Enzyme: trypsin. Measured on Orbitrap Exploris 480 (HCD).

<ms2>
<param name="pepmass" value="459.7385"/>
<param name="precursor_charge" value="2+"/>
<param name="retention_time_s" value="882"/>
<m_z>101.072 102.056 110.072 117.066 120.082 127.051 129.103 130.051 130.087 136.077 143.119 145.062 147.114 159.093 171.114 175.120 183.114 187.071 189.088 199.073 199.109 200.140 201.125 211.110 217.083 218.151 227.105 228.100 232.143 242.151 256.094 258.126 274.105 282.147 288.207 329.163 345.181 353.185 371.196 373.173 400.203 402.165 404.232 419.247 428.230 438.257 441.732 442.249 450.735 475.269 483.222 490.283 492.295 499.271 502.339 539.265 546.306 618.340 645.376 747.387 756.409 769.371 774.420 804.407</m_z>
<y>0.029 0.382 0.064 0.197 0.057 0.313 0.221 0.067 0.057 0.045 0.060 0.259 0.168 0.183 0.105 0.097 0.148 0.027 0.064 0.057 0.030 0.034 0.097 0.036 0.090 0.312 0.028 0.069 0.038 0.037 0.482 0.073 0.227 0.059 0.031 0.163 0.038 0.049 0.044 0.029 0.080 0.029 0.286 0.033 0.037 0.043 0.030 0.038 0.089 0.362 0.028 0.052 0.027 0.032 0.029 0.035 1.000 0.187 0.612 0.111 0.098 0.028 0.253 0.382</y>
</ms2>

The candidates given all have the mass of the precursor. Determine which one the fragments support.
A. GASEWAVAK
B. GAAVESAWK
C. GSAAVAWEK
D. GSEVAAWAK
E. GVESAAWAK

The answer is D. Ion types: b and y; matched: 2 for A, 2 for B, 3 for C, 10 for D and 6 for E.

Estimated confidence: 0.99
Identified fragments:
| m/z | ion |
|---|---|
| 546.306 | y5 |
| 645.376 | y6 |
| 256.094 | b3-H2O |
| 102.056 | imm E |
| 475.269 | y4 |
| 127.051 | b2-H2O |
| 218.151 | y2 |
| 404.232 | y3 |
| 145.062 | b2 |
| 774.420 | y7 |
| 274.105 | b3 |
| 129.103 | y1-H2O |
| 117.066 | a2 |
| 159.093 | imm W |
| 147.114 | y1 |
| 329.163 | int(AAW) |
| 756.409 | y7-H2O |
| 201.125 | y2-NH3 |
| 217.083 | int(SE) |
| 450.735 | precursor-H2O++ |
| 400.203 | int(AAWA) |
| 258.126 | int(AW) |
| 189.088 | int(SE-CO) |
| 199.073 | int(SE-H2O) |
| 130.087 | y1-NH3 |
| 371.196 | int(EVAA) |
| 345.181 | a4 |
| 242.151 | int(VAA) |
| 428.230 | int(VAAW) |
| 200.140 | y2-H2O |
| 373.173 | b4 |
Further peaks fit a co-eluting peptide: IGEGAAMIR/2 at m/z 459.25, with b2 171.114, y1 175.120, y2 288.207, y3 419.247, y4 490.283, y6 618.340, y7 747.387, y8 804.407